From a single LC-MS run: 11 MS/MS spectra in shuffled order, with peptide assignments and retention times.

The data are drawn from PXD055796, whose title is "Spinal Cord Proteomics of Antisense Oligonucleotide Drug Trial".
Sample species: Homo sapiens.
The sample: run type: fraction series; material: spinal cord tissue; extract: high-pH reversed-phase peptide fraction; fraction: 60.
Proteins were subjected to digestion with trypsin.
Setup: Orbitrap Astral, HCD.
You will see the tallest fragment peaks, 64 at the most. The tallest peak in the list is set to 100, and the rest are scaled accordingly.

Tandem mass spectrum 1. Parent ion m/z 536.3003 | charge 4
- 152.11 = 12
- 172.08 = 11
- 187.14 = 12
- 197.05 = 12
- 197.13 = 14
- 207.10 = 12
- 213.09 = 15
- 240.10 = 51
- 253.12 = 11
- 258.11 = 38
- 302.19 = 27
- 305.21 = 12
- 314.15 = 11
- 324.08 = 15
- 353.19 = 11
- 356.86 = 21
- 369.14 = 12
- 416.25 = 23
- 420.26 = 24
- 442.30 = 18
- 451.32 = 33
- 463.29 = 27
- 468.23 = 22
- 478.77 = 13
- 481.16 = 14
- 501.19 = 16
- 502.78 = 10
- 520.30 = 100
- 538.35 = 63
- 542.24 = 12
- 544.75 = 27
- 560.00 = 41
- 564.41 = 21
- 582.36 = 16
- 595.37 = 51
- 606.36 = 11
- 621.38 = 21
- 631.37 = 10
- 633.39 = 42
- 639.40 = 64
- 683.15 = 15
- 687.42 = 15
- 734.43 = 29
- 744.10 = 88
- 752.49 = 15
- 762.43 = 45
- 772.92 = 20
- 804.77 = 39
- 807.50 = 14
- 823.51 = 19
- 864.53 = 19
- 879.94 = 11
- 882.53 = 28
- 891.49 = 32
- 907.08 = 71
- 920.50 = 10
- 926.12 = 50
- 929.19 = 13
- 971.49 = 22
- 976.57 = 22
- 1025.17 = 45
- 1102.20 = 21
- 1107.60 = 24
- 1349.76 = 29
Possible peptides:
1. [TMTpro]-SAGLEEIEQELTSK[TMTpro] - almost certain
Peak assignments:
| m/z | ion |
|---|---|
| 305.21 | whole tag |
| 451.32 | y_1 |
| 463.29 | b_2 |
| 520.30 | b_3 |
| 538.35 | y_2 |
| 621.38 | y_3-H2O |
| 633.39 | b_4 |
| 639.40 | y_3 |
| 734.43 | a_5 |
| 752.49 | y_4 |
| 762.43 | b_5 |
Recorded at 12.5 min

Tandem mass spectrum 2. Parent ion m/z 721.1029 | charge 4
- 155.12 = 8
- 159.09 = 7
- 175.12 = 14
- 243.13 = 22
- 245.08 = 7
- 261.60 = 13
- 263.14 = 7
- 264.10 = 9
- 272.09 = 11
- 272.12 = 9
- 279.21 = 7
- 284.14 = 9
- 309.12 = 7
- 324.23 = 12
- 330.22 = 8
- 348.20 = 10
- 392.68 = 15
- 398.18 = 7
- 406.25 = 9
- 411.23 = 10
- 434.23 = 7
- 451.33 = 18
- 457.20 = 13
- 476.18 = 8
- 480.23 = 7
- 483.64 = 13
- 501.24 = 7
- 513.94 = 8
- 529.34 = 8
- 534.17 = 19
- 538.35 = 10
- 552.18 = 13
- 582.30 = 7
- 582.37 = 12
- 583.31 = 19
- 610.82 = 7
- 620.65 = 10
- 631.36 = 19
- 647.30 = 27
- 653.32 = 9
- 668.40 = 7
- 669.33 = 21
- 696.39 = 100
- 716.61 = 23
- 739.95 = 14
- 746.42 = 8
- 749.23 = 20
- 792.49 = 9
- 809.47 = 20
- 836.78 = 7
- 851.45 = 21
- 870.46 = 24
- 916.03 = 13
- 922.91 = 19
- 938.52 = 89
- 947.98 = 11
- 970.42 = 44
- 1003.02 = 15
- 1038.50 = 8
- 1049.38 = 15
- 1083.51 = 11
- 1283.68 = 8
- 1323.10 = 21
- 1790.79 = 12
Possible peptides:
1. [TMTpro]-DYIIEVMDSSMPLIGEHVEEDR - almost certain
Peak assignments:
| m/z | ion |
|---|---|
| 175.12 | y_1 |
| 243.13 | internal-IE |
| 245.08 | internal-ED |
| 324.23 | internal-PLI |
| 392.68 | y_6^2 |
| 457.20 | y_7^2 |
| 583.31 | b_2 |
| 647.30 | y_5 |
| 668.40 | a_3 |
| 696.39 | b_3 |
| 716.61 | prec-H2O^4 |
| 809.47 | b_4 |
| 922.91 | y_16^2 |
| 938.52 | b_5 |
| 970.42 | y_8 |
| 1083.51 | y_9 |
Recorded at 14.8 min

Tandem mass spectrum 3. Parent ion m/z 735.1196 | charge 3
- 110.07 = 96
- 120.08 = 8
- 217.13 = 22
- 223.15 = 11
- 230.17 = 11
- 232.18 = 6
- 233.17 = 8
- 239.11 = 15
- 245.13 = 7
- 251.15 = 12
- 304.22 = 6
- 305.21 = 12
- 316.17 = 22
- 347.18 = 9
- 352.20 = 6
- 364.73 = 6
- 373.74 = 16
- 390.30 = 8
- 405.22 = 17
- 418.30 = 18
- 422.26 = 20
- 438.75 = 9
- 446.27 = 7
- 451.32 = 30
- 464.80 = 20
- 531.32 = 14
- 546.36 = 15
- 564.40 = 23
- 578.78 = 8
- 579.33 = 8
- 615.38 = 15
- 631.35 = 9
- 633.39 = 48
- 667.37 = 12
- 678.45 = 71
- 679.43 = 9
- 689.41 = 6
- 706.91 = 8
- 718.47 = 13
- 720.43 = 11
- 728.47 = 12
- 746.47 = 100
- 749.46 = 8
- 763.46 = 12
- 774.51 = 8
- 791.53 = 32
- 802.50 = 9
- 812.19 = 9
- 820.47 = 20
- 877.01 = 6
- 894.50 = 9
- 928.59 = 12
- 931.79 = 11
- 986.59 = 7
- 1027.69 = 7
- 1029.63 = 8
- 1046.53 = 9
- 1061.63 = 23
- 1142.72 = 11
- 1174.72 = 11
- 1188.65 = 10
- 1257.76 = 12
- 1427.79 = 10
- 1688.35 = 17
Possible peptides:
1. [TMTpro]-LQSLPFALTHLNLK[TMTpro] - almost certain
Peak assignments:
| m/z | ion |
|---|---|
| 110.07 | imm. H |
| 120.08 | imm. F |
| 217.13 | internal-PF-CO |
| 223.15 | internal-HL-CO |
| 239.11 | internal-TH |
| 245.13 | internal-PF |
| 251.15 | internal-HL |
| 305.21 | whole tag |
| 316.17 | internal-PFA |
| 352.20 | internal-LTH |
| 390.30 | a_1 |
| 418.30 | b_1 |
| 451.32 | y_1 |
| 464.80 | y_5^2 |
| 546.36 | b_2 |
| 564.40 | y_2 |
| 615.38 | b_3-H2O |
| 633.39 | b_3 |
| 678.45 | y_3 |
| 706.91 | b_10^2 |
| 720.43 | y_10-H2O^2 |
| 728.47 | b_4-H2O |
| 746.47 | b_4 |
| 763.46 | b_11^2 |
| 774.51 | y_4-NH3 |
| 791.53 | y_4 |
| 820.47 | b_12^2 |
| 877.01 | b_13^2 |
| 928.59 | y_5 |
| 1029.63 | y_6 |
| 1061.63 | b_7 |
| 1142.72 | y_7 |
| 1174.72 | b_8 |
| 1257.76 | b_9-H2O |
Recorded at 13.9 min

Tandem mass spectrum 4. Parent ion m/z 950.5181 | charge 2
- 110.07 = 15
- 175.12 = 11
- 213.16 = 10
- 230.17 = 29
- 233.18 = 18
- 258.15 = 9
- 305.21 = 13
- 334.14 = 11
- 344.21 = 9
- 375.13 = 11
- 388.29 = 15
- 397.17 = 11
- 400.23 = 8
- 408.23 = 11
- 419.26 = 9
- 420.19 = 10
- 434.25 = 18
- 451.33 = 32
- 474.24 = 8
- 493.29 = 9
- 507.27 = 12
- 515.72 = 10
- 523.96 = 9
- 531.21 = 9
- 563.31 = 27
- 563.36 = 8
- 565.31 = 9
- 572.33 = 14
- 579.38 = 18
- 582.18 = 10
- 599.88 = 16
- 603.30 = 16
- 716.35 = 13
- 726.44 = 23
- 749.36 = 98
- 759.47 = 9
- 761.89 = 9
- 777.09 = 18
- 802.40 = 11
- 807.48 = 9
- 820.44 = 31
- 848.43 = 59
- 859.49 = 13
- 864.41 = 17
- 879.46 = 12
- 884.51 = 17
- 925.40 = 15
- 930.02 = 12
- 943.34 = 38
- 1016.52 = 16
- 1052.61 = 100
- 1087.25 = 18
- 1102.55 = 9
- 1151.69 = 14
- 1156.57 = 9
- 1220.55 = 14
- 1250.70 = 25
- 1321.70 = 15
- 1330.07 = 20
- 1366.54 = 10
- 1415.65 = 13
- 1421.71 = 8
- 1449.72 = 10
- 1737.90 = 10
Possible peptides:
1. [TMTpro]-EEGEVPASAFQK[TMTpro] - almost certain
Peak assignments:
| m/z | ion |
|---|---|
| 305.21 | whole tag |
| 434.25 | b_1 |
| 451.33 | y_1 |
| 474.24 | internal-PASAF |
| 563.31 | b_2 |
| 579.38 | y_2 |
| 726.44 | y_3 |
| 749.36 | b_4 |
| 820.44 | a_5 |
| 848.43 | b_5 |
| 884.51 | y_5 |
| 1016.52 | b_7 |
| 1052.61 | y_7 |
| 1151.69 | y_8 |
| 1156.57 | b_9-H2O |
| 1449.72 | b_11 |
Recorded at 5.6 min

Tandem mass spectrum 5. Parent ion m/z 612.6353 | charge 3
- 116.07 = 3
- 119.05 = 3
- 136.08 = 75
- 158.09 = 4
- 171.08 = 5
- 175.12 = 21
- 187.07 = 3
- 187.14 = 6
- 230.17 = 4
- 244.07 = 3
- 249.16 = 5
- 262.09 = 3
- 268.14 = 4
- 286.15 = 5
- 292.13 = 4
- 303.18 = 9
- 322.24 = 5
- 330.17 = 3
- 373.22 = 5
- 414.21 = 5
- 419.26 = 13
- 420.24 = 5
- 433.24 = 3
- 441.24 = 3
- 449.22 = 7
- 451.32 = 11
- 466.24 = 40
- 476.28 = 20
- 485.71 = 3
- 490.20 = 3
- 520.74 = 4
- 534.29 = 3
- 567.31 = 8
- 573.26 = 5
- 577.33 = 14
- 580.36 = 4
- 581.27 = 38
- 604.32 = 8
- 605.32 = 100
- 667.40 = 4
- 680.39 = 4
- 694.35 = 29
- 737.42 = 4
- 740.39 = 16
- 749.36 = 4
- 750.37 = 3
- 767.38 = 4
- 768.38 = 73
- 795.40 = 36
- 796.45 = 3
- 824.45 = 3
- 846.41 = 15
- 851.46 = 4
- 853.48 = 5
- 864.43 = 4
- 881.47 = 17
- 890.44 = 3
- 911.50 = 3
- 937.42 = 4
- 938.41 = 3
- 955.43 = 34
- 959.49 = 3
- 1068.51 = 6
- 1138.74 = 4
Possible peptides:
1. [TMTpro]-NGEYLC[Carbamidomethyl]TLDYQR - almost certain
Peak assignments:
| m/z | ion |
|---|---|
| 136.08 | imm. Y |
| 158.09 | y_1-NH3 |
| 175.12 | y_1 |
| 187.07 | internal-GE |
| 244.07 | internal-C[Carbamidomethyl]T-H2O |
| 262.09 | internal-C[Carbamidomethyl]T |
| 286.15 | y_2-NH3 |
| 292.13 | internal-YQ |
| 303.18 | y_2 |
| 330.17 | internal-TLD |
| 419.26 | b_1 |
| 449.22 | y_3-NH3 |
| 466.24 | y_3 |
| 476.28 | b_2 |
| 490.20 | internal-C[Carbamidomethyl]TLD |
| 577.33 | a_3 |
| 581.27 | y_4 |
| 605.32 | b_3 |
| 694.35 | y_5 |
| 740.39 | a_4 |
| 750.37 | b_4-H2O |
| 768.38 | b_4 |
| 795.40 | y_6 |
| 853.48 | a_5 |
| 881.47 | b_5 |
| 937.42 | y_7-H2O |
| 938.41 | y_7-NH3 |
| 955.43 | y_7 |
| 1068.51 | y_8 |
Recorded at 5.5 min

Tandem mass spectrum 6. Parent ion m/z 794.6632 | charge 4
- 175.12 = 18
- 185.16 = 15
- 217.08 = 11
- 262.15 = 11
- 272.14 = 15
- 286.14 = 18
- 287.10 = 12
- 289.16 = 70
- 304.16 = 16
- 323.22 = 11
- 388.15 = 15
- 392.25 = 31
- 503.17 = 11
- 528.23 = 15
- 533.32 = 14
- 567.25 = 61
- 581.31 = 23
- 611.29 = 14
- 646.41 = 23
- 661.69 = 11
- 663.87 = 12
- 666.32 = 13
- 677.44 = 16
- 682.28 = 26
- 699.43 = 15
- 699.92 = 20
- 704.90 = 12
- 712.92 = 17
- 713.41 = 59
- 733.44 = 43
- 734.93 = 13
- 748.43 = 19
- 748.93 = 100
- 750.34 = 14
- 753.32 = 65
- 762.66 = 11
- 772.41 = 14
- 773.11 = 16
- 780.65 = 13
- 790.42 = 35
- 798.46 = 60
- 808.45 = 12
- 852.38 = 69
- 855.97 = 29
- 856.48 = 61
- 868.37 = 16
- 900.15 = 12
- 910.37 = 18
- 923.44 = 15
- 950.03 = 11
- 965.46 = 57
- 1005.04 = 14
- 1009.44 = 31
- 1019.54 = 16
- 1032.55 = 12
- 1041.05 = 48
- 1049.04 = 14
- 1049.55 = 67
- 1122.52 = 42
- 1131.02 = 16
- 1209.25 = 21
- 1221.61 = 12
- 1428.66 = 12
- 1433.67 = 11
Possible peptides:
1. [TMTpro]-SPGQLQRPTGVAVDTNGDIIVADYDNR - almost certain
Peak assignments:
| m/z | ion |
|---|---|
| 175.12 | y_1 |
| 217.08 | internal-DT |
| 272.14 | y_2-NH3 |
| 286.14 | internal-AVD |
| 287.10 | internal-NGD |
| 289.16 | y_2 |
| 388.15 | internal-DTNG |
| 392.25 | b_1 |
| 567.25 | y_4 |
| 663.87 | b_10^2 |
| 682.28 | y_5 |
| 713.41 | b_11^2 |
| 748.93 | b_12^2 |
| 753.32 | y_6 |
| 798.46 | b_13^2 |
| 852.38 | y_7 |
| 855.97 | b_14^2 |
| 965.46 | y_8 |
| 1049.55 | b_18^2 |
Recorded at 7.8 min

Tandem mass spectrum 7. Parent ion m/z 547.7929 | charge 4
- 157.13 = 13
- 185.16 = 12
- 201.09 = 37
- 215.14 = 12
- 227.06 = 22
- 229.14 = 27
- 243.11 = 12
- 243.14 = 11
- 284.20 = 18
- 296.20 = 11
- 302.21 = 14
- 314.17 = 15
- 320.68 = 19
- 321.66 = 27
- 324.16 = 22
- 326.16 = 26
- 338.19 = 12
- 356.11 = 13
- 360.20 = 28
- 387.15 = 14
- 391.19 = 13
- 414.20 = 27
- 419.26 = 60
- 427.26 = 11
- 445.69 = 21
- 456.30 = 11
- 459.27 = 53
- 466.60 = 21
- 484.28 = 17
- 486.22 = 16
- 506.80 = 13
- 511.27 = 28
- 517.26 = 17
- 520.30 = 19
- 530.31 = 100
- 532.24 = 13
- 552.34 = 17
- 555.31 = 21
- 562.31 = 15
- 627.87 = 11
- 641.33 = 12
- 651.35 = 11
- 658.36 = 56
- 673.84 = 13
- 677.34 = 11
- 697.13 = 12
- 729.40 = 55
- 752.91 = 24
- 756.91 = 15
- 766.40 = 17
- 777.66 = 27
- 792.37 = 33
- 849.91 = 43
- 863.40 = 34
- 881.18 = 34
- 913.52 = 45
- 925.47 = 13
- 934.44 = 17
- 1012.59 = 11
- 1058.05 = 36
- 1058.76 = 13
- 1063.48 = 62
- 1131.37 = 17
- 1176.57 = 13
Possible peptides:
1. [TMTpro]-NEEDAAELVALAQAVNAR - almost certain
Peak assignments:
| m/z | ion |
|---|---|
| 201.09 | internal-AE |
| 243.14 | internal-EL |
| 284.20 | internal-LVA |
| 314.17 | internal-AEL |
| 360.20 | y_3 |
| 387.15 | internal-EDAA |
| 419.26 | b_1 |
| 459.27 | y_4 |
| 506.80 | y_10^2 |
| 520.30 | a_2 |
| 530.31 | y_5 |
| 627.87 | y_12^2 |
| 641.33 | y_6-NH3 |
| 658.36 | y_6 |
| 677.34 | b_3 |
| 729.40 | y_7 |
| 792.37 | b_4 |
| 863.40 | b_5 |
| 913.52 | y_9 |
| 934.44 | b_6 |
| 1012.59 | y_10 |
| 1063.48 | b_7 |
| 1176.57 | b_8 |
Recorded at 12.4 min

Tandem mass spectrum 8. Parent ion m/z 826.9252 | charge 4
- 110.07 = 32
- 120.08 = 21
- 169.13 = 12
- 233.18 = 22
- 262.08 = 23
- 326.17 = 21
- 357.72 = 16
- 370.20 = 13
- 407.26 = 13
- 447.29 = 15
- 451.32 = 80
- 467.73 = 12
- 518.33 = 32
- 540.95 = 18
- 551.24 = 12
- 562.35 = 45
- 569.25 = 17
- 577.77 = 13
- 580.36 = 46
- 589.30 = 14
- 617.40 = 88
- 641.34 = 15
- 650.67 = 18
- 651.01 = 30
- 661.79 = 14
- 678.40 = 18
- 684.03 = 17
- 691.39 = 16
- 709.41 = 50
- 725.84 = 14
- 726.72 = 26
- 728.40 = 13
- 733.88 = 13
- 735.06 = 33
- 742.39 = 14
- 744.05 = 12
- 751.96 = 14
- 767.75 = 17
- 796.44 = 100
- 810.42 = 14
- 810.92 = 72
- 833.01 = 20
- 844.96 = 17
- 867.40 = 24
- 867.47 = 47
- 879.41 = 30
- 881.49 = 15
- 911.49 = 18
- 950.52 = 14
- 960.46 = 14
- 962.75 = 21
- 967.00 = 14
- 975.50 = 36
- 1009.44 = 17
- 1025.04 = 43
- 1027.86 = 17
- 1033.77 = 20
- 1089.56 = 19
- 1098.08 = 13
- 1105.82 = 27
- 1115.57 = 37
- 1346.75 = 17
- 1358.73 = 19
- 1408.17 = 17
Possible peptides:
1. [TMTpro]-AAAVPVEFQEHHLSEVQNM[Oxidation]ASEEK[TMTpro] - almost certain
Peak assignments:
| m/z | ion |
|---|---|
| 110.07 | imm. H |
| 120.08 | imm. F |
| 262.08 | internal-NM[Oxidation] |
| 326.17 | internal-PVE |
| 447.29 | b_2 |
| 451.32 | y_1 |
| 518.33 | b_3 |
| 540.95 | b_12^3 |
| 562.35 | y_2-H2O |
| 580.36 | y_2 |
| 617.40 | b_4 |
| 650.67 | b_15^3 |
| 651.01 | b_15^3+i |
| 691.39 | y_3-H2O |
| 709.41 | y_3 |
| 733.88 | b_11-NH3^2 |
| 742.39 | b_11^2 |
| 796.44 | y_4 |
| 810.92 | b_12^2 |
| 867.47 | y_5 |
| 950.52 | y_6-CH4SO |
| 967.00 | b_15-NH3^2 |
| 975.50 | b_15^2 |
| 1025.04 | b_16^2 |
| 1346.75 | b_10 |
Recorded at 5.7 min

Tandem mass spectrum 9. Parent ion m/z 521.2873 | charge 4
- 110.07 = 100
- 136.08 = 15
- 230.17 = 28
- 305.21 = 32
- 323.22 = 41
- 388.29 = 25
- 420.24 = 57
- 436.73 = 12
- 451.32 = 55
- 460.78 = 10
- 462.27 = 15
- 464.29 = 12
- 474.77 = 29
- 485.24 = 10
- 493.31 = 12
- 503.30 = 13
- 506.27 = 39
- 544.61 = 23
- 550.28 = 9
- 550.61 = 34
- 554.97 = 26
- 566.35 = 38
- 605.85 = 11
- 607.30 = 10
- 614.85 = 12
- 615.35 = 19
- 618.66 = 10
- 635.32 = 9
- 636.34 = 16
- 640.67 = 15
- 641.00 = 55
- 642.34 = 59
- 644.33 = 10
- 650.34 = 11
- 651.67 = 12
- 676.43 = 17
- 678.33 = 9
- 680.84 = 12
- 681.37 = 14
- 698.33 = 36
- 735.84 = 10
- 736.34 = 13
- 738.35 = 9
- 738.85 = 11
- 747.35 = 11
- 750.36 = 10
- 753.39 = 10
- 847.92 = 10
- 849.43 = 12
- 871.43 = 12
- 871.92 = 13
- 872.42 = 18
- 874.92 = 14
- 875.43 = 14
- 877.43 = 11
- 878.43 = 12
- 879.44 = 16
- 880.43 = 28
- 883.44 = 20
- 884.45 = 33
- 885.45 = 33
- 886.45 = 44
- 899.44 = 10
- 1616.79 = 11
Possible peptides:
1. [TMTpro]-DYDRDK[TMTpro]DDK[TMTpro] - almost certain
Peak assignments:
| m/z | ion |
|---|---|
| 136.08 | imm. Y |
| 305.21 | whole tag |
| 420.24 | b_1 |
| 451.32 | y_1 |
| 462.27 | y_6^3 |
| 485.24 | b_5^2 |
| 506.27 | b_7^3 |
| 544.61 | b_8^3 |
| 554.97 | y_8^3 |
| 566.35 | y_2 |
| 605.85 | y_5-H2O^2 |
| 614.85 | y_5^2 |
| 681.37 | y_3 |
| 698.33 | b_3 |
Recorded at 1.7 min

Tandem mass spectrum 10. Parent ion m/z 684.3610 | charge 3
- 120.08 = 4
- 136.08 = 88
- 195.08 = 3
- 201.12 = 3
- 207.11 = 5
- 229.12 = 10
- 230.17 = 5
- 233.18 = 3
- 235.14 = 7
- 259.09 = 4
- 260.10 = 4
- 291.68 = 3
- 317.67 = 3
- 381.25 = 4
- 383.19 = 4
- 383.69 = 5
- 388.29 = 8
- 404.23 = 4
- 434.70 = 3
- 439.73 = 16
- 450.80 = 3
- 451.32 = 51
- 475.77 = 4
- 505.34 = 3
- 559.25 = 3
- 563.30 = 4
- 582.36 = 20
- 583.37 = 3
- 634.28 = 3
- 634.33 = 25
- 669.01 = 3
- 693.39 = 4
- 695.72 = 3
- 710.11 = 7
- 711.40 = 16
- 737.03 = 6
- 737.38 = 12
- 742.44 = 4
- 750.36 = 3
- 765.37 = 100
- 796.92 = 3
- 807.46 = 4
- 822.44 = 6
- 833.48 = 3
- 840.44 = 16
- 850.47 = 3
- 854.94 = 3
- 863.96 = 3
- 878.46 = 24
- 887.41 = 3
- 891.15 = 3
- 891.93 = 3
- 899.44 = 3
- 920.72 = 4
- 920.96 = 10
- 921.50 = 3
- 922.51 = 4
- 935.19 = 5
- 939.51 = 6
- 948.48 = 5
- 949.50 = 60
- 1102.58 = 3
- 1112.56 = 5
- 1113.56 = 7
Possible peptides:
1. [TMTpro]-EEAMIAYVEEMK[TMTpro] - almost certain
Peak assignments:
| m/z | ion |
|---|---|
| 136.08 | imm. Y |
| 201.12 | internal-VE-CO |
| 229.12 | internal-VE |
| 259.09 | internal-EE |
| 291.68 | y_2^2 |
| 451.32 | y_1 |
| 563.30 | b_2 |
| 582.36 | y_2 |
| 634.33 | b_3 |
| 693.39 | y_3-H2O |
| 711.40 | y_3 |
| 737.38 | a_4 |
| 765.37 | b_4 |
| 822.44 | y_4-H2O |
| 840.44 | y_4 |
| 850.47 | a_5 |
| 878.46 | b_5 |
| 921.50 | y_5-H2O |
| 922.51 | y_5-H2O+i |
| 939.51 | y_5 |
| 949.50 | b_6 |
| 1102.58 | y_6 |
| 1112.56 | b_7 |
Recorded at 12.9 min

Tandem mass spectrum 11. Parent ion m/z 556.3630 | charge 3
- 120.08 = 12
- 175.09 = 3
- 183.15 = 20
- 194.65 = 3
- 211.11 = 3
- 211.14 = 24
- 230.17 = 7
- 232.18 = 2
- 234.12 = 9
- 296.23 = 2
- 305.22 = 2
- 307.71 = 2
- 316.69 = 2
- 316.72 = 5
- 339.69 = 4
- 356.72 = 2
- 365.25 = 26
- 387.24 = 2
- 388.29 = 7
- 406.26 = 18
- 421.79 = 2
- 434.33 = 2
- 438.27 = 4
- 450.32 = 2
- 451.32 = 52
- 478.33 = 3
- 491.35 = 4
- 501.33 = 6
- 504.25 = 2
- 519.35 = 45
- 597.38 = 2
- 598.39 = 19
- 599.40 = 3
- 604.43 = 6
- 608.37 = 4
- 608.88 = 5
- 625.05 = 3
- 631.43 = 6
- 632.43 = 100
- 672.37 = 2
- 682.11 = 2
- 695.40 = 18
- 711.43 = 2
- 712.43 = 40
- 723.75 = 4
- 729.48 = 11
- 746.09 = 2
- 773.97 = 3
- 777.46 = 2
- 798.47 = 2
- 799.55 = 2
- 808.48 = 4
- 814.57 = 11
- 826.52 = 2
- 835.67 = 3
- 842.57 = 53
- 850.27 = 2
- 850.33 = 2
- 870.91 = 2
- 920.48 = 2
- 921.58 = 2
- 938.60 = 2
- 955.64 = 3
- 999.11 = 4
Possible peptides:
1. [TMTpro]-TILPLINFK[TMTpro] - almost certain
Peak assignments:
| m/z | ion |
|---|---|
| 120.08 | imm. F |
| 183.15 | internal-LP-CO |
| 211.14 | internal-LP |
| 356.72 | y_3^2 |
| 406.26 | b_1 |
| 438.27 | internal-PLIN |
| 451.32 | y_1 |
| 491.35 | a_2 |
| 501.33 | b_2-H2O |
| 519.35 | b_2 |
| 598.39 | y_2 |
| 604.43 | a_3 |
| 632.43 | b_3 |
| 695.40 | y_3-NH3 |
| 712.43 | y_3 |
| 729.48 | b_4 |
| 808.48 | y_4-NH3 |
| 814.57 | a_5 |
| 842.57 | b_5 |
| 921.58 | y_5-NH3 |
| 938.60 | y_5 |
| 955.64 | b_6 |
Recorded at 14.3 min